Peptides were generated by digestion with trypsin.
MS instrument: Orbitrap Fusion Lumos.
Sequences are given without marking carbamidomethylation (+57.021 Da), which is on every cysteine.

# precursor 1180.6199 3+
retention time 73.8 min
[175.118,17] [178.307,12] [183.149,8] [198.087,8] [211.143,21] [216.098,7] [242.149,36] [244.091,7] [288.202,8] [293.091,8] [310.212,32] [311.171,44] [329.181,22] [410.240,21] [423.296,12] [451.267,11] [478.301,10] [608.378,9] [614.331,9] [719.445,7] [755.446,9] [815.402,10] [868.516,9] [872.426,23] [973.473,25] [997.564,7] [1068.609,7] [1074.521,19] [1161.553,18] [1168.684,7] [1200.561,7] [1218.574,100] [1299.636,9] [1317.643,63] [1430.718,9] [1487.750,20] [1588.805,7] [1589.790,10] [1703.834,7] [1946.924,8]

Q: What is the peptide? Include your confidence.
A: IQSVPLVIGQFLEAVDQNTGIVGSTTGSNYYIR 0.99

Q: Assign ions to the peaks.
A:
175.118: y1
288.202: y2
451.267: y3
614.331: y4
815.402: y6
872.426: y7
973.473: y8
1074.521: y9
1161.553: y10
1218.574: y11
1317.643: y12
1430.718: y13
1487.750: y14
1588.805: y15
242.149: b2
329.181: b3
1200.561: y11-H2O
1299.636: y12-H2O
311.171: b3-H2O
410.240: b4-H2O
719.445: b7-H2O
183.149: int(PL-CO)
198.087: int(QS-H2O)
211.143: int(PL)
216.098: int(QS)
244.091: int(DQ)
310.212: int(VPL)
423.296: int(PLVI)
608.378: int(PLVIGQ)